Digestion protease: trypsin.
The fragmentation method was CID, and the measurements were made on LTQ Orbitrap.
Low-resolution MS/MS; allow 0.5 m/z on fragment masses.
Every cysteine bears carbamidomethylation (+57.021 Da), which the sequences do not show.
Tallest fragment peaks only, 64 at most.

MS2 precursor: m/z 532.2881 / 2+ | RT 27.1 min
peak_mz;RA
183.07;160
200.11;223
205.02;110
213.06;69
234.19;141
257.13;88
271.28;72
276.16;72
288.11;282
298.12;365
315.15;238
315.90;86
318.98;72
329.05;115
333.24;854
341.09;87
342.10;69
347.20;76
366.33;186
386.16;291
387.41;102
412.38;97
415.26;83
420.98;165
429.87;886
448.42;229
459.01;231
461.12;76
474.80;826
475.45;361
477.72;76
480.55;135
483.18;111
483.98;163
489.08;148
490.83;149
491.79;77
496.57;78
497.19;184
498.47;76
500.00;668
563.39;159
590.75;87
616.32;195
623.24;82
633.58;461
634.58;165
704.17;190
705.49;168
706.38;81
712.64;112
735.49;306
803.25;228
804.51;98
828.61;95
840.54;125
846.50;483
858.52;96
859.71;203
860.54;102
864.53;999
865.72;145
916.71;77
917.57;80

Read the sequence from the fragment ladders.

The precursor at m/z 532.2881 with charge 2+ has a neutral mass of 1062.562 Da.

y ions read from the C-terminal end; the starting point is water plus a proton (19.018):
y2 234.19: +215.17 = a gap consistent with K/Q + S, or N + T
y3 347.20: +113.01 = L/I
y4 448.42: +101.22 = T
y5 563.39: +114.97 = D
y7 735.49: +172.10 = a gap consistent with A + T, or D + G
y8 864.53: +129.04 = E
The last y ion falls 199.04 short of MH+, which corresponds to a gap consistent with A + K/Q

Reading from the N-terminal end, the b series starts at a proton (1.007):
b2 200.11: +199.10 = a gap consistent with A + K/Q
b? 616.32: +416.21 = an unresolved gap
b? 917.57: +301.25 = a gap consistent with D + W
(MH+ - H2O) less the final b ion: 127.99 = K/Q

From b 917.57, y 234.19 and the neutral mass: 87.18 = S

These singly charged ions give only part of the sequence: [gap 199.10]E[gap 172.10]DTLS(K/Q). Each L may be isoleucine.

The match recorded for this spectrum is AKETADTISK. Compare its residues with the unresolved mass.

199.10: AK, 199.132 by calculation
172.10: TA, 172.085 by calculation
The peptide's calculated mass is 1062.556 Da.

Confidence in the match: very strong
Fragment ions: b2-NH3 = 183.07; b2 = 200.11; y2 = 234.19; y3 = 347.20; b4-H2O = 412.38; y4 = 448.42; y5 = 563.39; b6 = 616.32; y7 = 735.49; y8 = 864.53; y8 isotope = 865.72; b9 = 917.57